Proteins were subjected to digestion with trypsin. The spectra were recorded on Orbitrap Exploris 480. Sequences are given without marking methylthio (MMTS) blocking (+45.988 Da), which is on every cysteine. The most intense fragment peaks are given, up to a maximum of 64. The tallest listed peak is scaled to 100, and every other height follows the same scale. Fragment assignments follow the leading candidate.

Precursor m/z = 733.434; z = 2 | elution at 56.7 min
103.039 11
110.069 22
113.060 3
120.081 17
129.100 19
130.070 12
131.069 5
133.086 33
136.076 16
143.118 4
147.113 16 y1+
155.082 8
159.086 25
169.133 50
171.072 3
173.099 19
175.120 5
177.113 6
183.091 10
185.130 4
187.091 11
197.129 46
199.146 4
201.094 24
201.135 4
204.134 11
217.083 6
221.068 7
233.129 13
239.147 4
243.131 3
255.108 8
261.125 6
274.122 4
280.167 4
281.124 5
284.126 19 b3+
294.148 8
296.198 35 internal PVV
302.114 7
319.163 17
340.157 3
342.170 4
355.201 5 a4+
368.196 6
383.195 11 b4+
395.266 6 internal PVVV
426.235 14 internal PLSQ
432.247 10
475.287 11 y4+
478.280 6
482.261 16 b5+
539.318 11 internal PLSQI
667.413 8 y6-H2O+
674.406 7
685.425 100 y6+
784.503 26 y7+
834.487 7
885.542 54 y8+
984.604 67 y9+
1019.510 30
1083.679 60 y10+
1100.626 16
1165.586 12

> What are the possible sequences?
GEPVVVTVPLSQIK [near certain]

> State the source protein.
DExH-box ATP-dependent RNA helicase DExH9 (MTR4, Q9XIF2), residues 671 to 684; number of other genes with the same peptide: 1.

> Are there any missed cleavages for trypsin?
None present.

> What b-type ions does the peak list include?
b3, b4 and b5.